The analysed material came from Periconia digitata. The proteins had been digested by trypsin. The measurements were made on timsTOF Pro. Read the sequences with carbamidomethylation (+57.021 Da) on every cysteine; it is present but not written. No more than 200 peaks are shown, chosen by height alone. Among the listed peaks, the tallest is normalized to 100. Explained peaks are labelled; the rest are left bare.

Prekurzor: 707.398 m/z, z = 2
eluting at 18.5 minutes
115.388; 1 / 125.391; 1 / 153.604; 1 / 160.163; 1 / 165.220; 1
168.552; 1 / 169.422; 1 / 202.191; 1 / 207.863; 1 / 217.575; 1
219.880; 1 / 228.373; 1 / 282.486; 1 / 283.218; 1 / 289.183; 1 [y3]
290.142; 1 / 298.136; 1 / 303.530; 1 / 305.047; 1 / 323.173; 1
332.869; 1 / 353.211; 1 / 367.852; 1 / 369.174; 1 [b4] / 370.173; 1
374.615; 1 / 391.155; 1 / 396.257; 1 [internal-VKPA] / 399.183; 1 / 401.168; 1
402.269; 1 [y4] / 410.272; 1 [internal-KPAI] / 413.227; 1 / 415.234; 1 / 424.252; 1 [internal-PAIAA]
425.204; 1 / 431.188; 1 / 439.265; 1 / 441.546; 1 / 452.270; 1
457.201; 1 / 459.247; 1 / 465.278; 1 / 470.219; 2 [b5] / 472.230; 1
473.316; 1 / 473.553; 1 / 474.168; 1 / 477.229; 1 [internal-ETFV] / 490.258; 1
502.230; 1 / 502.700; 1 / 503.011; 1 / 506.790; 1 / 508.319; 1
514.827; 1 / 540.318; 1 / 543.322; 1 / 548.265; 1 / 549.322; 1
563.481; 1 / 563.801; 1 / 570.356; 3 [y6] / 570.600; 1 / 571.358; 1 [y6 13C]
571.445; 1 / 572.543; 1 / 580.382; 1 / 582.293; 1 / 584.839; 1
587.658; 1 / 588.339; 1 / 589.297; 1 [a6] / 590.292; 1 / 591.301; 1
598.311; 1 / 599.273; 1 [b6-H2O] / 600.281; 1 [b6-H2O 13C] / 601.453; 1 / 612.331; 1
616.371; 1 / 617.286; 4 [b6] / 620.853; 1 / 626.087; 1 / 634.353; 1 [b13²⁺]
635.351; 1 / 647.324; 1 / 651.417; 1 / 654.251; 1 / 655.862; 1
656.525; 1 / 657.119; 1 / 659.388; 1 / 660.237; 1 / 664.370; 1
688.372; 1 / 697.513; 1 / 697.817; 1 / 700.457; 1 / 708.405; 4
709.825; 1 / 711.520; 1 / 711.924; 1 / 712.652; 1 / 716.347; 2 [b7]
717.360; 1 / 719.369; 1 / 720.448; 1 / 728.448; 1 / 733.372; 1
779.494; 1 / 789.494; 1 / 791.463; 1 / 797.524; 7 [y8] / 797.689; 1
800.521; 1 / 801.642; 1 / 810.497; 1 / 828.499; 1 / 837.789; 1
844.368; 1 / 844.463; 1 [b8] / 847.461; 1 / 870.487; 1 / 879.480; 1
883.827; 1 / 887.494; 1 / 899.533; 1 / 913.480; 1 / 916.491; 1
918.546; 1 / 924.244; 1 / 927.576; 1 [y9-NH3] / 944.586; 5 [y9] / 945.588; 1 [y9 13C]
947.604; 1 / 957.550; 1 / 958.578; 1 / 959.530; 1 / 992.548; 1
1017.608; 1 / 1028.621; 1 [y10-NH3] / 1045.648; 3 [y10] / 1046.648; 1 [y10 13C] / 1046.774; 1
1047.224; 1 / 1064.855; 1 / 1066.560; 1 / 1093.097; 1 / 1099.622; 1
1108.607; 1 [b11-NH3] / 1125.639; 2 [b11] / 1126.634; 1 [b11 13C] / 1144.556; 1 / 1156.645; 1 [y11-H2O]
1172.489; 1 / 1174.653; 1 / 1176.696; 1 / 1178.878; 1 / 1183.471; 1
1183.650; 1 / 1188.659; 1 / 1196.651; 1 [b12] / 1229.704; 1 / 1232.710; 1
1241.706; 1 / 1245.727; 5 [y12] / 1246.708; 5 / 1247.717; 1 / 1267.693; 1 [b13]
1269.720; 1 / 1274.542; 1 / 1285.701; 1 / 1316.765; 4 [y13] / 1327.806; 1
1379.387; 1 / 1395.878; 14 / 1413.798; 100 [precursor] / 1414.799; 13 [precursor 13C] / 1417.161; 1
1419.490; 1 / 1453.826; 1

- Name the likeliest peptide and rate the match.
  #1 PAAETFVKPAIAAK [confident]

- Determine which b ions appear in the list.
  b4, b5, b6, b7, b8, b11, b12 and b13.